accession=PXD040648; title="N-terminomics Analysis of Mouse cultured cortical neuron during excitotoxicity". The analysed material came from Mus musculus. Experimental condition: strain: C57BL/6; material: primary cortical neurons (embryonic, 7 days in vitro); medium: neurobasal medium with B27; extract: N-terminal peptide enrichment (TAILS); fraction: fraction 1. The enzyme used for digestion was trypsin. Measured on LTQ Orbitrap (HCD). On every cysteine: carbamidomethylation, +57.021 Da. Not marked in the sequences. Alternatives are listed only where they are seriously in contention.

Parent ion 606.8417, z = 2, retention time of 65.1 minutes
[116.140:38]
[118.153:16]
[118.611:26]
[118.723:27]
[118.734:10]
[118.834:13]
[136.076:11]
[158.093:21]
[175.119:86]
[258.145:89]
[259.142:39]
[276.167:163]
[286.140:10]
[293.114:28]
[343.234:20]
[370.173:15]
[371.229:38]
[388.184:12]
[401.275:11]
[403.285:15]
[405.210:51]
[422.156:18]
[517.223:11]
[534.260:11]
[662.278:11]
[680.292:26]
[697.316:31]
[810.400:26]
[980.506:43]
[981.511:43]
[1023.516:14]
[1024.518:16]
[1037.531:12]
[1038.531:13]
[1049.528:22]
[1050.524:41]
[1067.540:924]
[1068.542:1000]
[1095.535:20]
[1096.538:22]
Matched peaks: 1068.54 y9 M+1; 1067.54 y9; 276.17 y2; 258.15 internal SGL; 175.12 y1; 405.21 y3; 981.51 y8 M+1; 980.51 y8; 259.14 y2-NH3; 371.23 internal SGLI; 697.32 y5; 293.11 internal YE; 680.29 y5-NH3; 810.40 y6; 1049.53 y9-H2O; 158.09 y1-NH3; 422.16 internal YEE; 118.15 a1; 403.29 b4; 388.18 y3-NH3; 136.08 immonium Y; 517.22 y4-NH3
Best match: (me2+4)-ISGLIYEETR (confidence 90%)
Modifications: a deuterated dimethyl label on the N-terminus
Monoisotopic mass: 1211.6700 Da
Matched intensity: 89%
Backbone bonds with an ion: 7 of 9
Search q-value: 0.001
Precursor neutral mass: 1211.669 Da